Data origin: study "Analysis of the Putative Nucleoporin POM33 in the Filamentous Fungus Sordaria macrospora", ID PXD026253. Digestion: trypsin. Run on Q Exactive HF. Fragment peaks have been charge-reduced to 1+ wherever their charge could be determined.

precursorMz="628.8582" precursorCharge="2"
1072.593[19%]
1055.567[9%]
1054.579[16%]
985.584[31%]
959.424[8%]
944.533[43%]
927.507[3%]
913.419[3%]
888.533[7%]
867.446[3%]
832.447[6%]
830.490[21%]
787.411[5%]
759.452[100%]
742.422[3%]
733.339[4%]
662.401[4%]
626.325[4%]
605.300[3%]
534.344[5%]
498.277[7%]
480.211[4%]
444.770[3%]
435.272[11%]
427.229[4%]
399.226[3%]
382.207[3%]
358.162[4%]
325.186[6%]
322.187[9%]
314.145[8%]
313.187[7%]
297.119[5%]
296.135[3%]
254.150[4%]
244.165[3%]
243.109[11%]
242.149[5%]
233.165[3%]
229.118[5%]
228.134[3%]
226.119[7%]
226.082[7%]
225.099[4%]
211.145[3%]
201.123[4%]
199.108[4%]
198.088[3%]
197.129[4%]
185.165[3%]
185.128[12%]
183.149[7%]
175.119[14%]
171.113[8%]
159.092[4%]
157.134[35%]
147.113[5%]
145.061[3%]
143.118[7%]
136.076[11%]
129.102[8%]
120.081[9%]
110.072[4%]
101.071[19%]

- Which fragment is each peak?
  101.071 = immonium Q, 120.081 = immonium F, 157.134 = a2, 175.119 = y1, 185.128 = b2, 226.119 = int PQ, 228.134 = int QV, 242.149 = int IQ, 243.109 = int QN, 313.187 = b3, 314.145 = int QNA, 322.187 = y2, 325.186 = int PQV, 427.229 = b4, 435.272 = y3, 534.344 = y4, 662.401 = y5, 742.422 = y6-NH3, 759.452 = y6, 830.490 = y7, 927.507 = y8-NH3, 944.533 = y8, 1055.567 = y9-NH3, 1072.593 = y9

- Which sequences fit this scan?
  AIQNAPQVLFR (99%)

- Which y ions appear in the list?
  y1, y2, y3, y4, y5, y6, y7, y8 and y9.